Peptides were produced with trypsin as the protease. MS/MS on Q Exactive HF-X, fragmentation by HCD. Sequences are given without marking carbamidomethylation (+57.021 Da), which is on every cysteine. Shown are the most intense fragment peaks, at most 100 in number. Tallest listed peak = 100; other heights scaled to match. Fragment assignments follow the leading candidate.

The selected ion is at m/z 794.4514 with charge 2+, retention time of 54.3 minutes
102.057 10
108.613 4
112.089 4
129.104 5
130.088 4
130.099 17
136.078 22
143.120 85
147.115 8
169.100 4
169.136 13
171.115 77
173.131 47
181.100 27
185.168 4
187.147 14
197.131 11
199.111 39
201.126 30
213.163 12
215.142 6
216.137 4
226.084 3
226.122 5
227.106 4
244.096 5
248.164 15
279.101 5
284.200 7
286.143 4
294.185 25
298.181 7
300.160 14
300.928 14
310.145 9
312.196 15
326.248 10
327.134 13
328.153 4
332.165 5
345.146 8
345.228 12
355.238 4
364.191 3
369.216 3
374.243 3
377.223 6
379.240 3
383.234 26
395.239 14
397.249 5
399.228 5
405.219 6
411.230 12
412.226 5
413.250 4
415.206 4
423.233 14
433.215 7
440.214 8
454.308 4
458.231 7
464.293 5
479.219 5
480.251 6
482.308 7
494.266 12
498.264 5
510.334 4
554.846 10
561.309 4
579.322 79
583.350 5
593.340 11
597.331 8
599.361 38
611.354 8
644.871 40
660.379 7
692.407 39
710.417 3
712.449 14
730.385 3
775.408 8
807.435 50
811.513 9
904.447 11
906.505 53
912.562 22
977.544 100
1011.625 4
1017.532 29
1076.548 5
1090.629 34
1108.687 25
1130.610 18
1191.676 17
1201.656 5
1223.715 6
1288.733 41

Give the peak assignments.
977.544: y9, 143.120: a2, 579.322: y5, 171.115: b2, 906.505: y8, 807.435: y7, 1288.733: y12, 644.871: y12^2, 692.407: y6, 199.111: int. PT, 1090.629: y10, 181.100: int. PT-H2O, 383.234: int. PTIA, 294.185: int. PTI-H2O, 136.078: imm(Y), 1191.676: y11, 312.196: int. PTI, 248.164: y2, 300.160: b3, 187.147: int. TI-CO, 411.230: y3, 197.131: int. TI-H2O, 593.340: b6-H2O, 102.057: imm(E), 310.145: int. EPT-H2O, 597.331: int. PTIAVD, 147.115: y1, 611.354: b6, 482.308: int. PTIAV, 433.215: int. PAYT, 284.200: int. IAV, 215.142: int. TI, 480.251: b5-H2O, 129.104: y1-H2O, 332.165: int. PAY, 583.350: a6, 498.264: b5, 399.228: int. IAVD, 227.106: int. EP, 286.143: int. AVD, 561.309: y5-H2O, 169.100: int. PA, 130.088: y1-NH3, 328.153: int. EPT

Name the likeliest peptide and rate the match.
GIEPTIAVDLPAYTK
Confidence in the match: probable

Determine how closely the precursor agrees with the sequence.
Computed m/z 794.4351, giving +20.6 ppm error.